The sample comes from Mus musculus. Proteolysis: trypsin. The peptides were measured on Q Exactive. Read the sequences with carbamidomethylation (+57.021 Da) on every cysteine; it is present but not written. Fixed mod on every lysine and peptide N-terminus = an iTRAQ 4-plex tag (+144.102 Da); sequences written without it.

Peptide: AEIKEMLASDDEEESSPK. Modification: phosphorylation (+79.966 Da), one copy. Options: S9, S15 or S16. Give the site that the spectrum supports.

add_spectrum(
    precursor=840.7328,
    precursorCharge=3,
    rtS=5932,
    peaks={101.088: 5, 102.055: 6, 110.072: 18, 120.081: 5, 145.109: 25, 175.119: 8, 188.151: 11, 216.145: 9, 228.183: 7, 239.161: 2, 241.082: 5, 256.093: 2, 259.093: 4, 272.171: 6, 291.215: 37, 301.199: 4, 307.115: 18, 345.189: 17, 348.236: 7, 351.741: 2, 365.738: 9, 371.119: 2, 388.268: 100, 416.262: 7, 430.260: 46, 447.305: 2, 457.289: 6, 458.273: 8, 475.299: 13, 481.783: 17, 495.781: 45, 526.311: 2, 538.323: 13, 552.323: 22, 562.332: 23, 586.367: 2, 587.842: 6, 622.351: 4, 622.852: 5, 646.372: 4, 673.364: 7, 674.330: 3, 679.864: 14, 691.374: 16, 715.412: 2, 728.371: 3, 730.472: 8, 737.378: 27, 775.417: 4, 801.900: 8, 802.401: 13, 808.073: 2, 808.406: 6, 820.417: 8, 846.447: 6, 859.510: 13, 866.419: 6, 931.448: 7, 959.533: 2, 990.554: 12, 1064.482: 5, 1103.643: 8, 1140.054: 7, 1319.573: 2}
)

It is S9, and not S15, that fits y4 at 562.332, y5 at 691.374 and y6 at 820.417. Ion evidence (y3 at 475.299, y4 at 562.332 and y5 at 691.374) fits S9, not S16. The site is S9: AEIKEMLAS[Phospho]DDEEESSPK.

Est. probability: 99%
Peak assignments: E immonium (102.055), whole tag (145.109), a1 (188.151), b1 (216.145), int. EE-H2O (241.082), int. EE (259.093), y1 (291.215), b2 (345.189), b4^2 (365.738), y2 (388.268), b5^2 (430.260), y3-H2O (457.289), b3 (458.273), y3 (475.299), b6^2 (495.781), b7^2 (552.323), y4 (562.332), b8^2 (587.842), b9-H3PO4^2 (622.351), b9-H3PO4^2 isotope (622.852), int. IKEM (646.372), y5-H2O (673.364), b10-H3PO4^2 (679.864), y5 (691.374), b4 (730.472), b11-H3PO4^2 (737.378), b12-H3PO4^2 (801.900), y6-H2O (802.401), precursor-H3PO4^3 (808.073), precursor-H3PO4^3 isotope (808.406), y6 (820.417), b5 (859.510), b13-H3PO4^2 (866.419), y7-H2O (931.448), b6 (990.554), y8 (1064.482), b7 (1103.643), y11-H3PO4 (1319.573)